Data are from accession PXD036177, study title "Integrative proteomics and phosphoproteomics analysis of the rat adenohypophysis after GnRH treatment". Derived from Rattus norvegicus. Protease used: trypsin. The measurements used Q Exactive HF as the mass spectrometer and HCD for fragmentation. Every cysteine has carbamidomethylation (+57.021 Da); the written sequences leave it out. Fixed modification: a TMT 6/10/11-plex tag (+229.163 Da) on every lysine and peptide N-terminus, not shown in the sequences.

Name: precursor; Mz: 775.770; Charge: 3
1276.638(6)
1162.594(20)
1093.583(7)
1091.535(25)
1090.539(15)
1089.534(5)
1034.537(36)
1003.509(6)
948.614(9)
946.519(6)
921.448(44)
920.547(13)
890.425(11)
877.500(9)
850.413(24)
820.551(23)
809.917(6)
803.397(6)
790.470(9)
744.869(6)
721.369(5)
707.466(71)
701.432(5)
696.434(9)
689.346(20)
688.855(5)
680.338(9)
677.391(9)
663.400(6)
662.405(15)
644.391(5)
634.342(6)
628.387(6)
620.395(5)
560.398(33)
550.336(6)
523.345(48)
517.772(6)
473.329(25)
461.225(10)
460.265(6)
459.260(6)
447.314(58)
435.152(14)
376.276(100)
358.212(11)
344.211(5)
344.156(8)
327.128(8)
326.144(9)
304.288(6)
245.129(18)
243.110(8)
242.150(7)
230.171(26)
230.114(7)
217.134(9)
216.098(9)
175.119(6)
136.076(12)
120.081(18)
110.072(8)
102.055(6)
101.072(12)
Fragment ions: 376.276 (y1 +K), 447.314 (y2 +A), 560.398 (y3 +L), 707.466 (y4 +F), 820.551 (y5 +I), 948.614 (y6 +Q), 634.342 (b3 +EQF), 721.369 (b4 +S), 850.413 (b5 +E), 921.448 (b6 +A), 1034.537 (b7 +L), 1162.594 (b8 +Q), 1276.638 (b9 +N), 216.098 (int NT), 230.114 (int TQ), 242.150 (int LQ), 243.110 (int QN), 326.144 (int QNT-H2O), 344.156 (int QNT), 101.072 (imm Q), 102.055 (imm E), 120.081 (imm F), 230.171 (whole tag)
Peptide matches: {"EQFSEALQNTQIFLAK": "confident"}
Molecular formula: C100[13C]8H171N23[15N]2O31
Calculated monoisotopic mass: 2324.2782 Da
Explained intensity: 56%
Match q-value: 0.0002
Neutral mass: 2324.288 Da